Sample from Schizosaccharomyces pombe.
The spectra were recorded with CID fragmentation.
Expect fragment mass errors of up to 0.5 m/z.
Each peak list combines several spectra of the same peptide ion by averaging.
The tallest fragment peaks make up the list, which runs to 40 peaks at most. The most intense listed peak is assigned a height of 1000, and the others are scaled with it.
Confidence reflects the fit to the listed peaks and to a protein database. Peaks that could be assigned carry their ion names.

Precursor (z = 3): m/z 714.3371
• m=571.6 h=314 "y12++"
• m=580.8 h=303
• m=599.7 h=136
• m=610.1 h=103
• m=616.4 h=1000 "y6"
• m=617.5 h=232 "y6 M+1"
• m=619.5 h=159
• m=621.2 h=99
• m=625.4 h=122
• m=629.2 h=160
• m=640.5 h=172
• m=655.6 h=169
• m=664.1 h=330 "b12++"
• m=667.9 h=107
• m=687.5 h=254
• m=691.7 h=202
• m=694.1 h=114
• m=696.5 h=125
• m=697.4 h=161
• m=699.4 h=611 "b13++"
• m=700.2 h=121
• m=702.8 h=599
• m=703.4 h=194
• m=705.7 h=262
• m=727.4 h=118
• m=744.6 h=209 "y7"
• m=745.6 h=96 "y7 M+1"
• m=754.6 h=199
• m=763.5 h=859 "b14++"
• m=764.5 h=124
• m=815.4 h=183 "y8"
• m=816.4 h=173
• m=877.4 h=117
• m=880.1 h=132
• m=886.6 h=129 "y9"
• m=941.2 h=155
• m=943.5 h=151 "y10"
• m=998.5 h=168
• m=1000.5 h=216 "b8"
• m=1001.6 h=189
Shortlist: {"HDLPM[Oxidation]FENPTGAAQPSGLDK": "90%"}
Mods: oxidation on M5
Monoisotopic mass: 2139.9895 Da
Matched intensity: 47%
Protein's organism: Schizosaccharomyces pombe
Order taken from the database: H1-N8, P9-T10, P15-K20